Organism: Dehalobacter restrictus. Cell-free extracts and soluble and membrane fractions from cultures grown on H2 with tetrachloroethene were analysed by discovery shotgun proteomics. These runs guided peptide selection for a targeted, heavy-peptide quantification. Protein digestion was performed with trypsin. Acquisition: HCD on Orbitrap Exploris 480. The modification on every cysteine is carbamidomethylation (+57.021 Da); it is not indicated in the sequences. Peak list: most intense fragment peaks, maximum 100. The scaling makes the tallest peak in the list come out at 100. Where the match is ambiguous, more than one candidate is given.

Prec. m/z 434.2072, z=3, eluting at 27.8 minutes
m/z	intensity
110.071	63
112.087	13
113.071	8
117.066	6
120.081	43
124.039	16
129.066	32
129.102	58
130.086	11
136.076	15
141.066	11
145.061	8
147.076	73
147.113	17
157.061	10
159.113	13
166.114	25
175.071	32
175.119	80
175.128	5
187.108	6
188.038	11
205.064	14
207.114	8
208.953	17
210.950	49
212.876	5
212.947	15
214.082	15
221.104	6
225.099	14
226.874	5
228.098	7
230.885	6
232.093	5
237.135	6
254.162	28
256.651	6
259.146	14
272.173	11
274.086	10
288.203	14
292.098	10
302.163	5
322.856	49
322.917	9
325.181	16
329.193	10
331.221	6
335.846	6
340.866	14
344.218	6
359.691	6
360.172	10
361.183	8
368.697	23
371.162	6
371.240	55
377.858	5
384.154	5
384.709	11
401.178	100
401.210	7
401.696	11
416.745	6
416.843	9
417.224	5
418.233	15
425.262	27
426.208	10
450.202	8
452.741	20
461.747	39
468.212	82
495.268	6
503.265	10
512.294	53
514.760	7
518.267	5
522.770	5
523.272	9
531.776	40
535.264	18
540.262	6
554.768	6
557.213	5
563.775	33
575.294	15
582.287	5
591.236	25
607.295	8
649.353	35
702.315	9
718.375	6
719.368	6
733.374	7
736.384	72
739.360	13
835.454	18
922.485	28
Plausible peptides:
1) SSGM[Oxidation]SVSHSHIR, 99%
Calculated mass: 1299.5990 Da
Share of listed intensity explained: 44%
Protein: Large ribosomal subunit protein bL28 (rpmB, A0A857DHM6)
Position in protein: 13-24
Organism: Dehalobacter restrictus
Precursor neutral mass: 1299.600 Da
Matched peaks: 175.119 -> y(1), 147.076 -> a(2), 736.384 -> y(6), 110.071 -> H immonium, 512.294 -> y(4), 531.776 -> y(10)-CH4SO++, 461.747 -> y(8)++, 649.353 -> y(5), 563.775 -> y(10)++, 175.071 -> b(2), 922.485 -> y(8), 425.262 -> y(3), 368.697 -> y(6)++, 452.741 -> y(8)-H2O++, 535.264 -> y(9)++, 835.454 -> y(7), 325.181 -> y(5)++, 575.294 -> y(11)-CH4SO++, 214.082 -> b(3)-H2O, 418.233 -> y(7)++, 288.203 -> y(2), 112.087 -> R-NH3 immonium, 292.098 -> internal-SGM[Oxidation], 503.265 -> y(9)-CH4SO++, 157.061 -> b(2)-H2O, 274.086 -> internal-SGM[Oxidation]-H2O, 607.295 -> y(11)++, 359.691 -> y(6)-H2O++, 495.268 -> y(4)-NH3, 718.375 -> y(6)-H2O, 256.651 -> y(4)++, 554.768 -> y(10)-H2O++, 232.093 -> b(3)